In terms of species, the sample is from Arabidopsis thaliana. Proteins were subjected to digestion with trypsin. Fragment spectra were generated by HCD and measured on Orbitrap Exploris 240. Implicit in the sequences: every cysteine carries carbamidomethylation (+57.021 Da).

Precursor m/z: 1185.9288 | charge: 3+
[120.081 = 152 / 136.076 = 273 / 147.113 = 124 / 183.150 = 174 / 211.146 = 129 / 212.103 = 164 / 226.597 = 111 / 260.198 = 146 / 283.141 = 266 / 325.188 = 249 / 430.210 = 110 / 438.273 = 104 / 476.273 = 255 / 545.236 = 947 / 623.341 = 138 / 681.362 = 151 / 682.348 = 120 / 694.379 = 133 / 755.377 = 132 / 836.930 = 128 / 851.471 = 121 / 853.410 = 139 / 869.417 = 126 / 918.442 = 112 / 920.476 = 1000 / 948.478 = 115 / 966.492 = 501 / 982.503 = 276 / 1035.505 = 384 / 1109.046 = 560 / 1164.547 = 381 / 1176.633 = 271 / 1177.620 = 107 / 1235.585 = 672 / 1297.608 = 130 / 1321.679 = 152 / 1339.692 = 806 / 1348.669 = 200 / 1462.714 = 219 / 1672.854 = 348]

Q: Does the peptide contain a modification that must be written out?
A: No, there is none to report.

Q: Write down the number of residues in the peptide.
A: The peptide is 35 residues long.

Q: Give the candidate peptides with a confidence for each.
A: {"IGGGPLGEGLDPLYPGGAFDPLNLAEDPEAFSELK": "99%"}

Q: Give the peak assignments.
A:
| m/z | ion |
|---|---|
| 120.081 | F immonium |
| 136.076 | Y immonium |
| 147.113 | y1 |
| 183.150 | int. PL-CO |
| 211.146 | int. PL |
| 212.103 | int. GGP |
| 260.198 | y2 |
| 283.141 | int. PGGA |
| 325.188 | int. PLN |
| 430.210 | int. PGGAF |
| 438.273 | int. PLNL |
| 476.273 | y4 |
| 545.236 | int. PGGAFD |
| 623.341 | y5 |
| 681.362 | b8 |
| 694.379 | y6 |
| 836.930 | y15++ |
| 851.471 | b10 |
| 920.476 | y8 |
| 948.478 | b11-H2O |
| 966.492 | b11 |
| 1035.505 | y9 |
| 1109.046 | y21++ |
| 1164.547 | y10 |
| 1176.633 | b13 |
| 1235.585 | y11 |
| 1321.679 | b14-H2O |
| 1339.692 | b14 |
| 1348.669 | y12 |
| 1462.714 | y13 |
| 1672.854 | y15 |

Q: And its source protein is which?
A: Chlorophyll a-b binding protein 2.4, chloroplastic (LHCB2.4, Q9XF87), residues 177 to 211; number of other genes with the same peptide: 8.

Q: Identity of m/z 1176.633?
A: m/z 1176.633, ion b13, the first 13 residues (IGGGPLGEGLDPL), charge 1+.

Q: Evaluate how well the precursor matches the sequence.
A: Calculated m/z: 1185.9225; error: +5.3 ppm.